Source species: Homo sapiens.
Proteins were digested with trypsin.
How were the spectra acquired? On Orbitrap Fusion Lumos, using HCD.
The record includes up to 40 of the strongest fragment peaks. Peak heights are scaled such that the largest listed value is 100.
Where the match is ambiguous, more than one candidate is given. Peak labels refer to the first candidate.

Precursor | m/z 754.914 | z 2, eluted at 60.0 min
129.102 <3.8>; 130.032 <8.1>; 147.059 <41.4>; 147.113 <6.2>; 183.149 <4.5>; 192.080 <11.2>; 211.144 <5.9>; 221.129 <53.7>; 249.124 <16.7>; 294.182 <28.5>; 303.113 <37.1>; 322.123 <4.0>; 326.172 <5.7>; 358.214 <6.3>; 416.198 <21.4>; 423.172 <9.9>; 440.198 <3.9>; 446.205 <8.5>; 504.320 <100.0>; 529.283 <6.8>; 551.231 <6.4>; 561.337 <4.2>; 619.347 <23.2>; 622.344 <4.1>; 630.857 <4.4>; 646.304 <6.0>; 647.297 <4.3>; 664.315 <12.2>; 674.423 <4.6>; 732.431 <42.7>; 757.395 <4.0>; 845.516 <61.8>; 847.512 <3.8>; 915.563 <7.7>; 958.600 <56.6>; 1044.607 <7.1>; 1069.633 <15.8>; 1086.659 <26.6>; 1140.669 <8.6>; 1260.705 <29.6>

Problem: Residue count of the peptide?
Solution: Peptide length = 12 residues.

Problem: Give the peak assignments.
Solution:
ion	m/z
y1 +K	147.113
y2 +F	294.182
y4 +PI	504.320
y5 +D	619.347
y6 +L	732.431
y7 +I	845.516
y8 +L	958.600
y9 +Q	1086.659
y10 +C[+71.0371]	1260.705
y10^2	630.857
b2 +TF	249.124
b3 +C[+71.0371]	423.172
b4 +Q	551.231
b5 +L	664.315
y1-18	129.102
y9-17	1069.633
y10-17^2	622.344
b5-18	646.304
a2	221.129
internal PI-28	183.149
internal PI	211.144
internal C[+71.0371]Q	303.113
internal FC[+71.0371]	322.123
internal LDP	326.172
internal PIF	358.214
internal C[+71.0371]QL	416.198
internal C[+71.0371]QLI	529.283

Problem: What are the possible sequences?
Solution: TFC[+71.0371]QLILDPIFK - 0.90

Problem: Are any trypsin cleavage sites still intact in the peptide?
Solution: It has none.

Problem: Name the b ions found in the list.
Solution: b2, b3, b4 and b5.

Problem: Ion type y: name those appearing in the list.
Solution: y1, y2, y4, y5, y6, y7, y8, y9 and y10.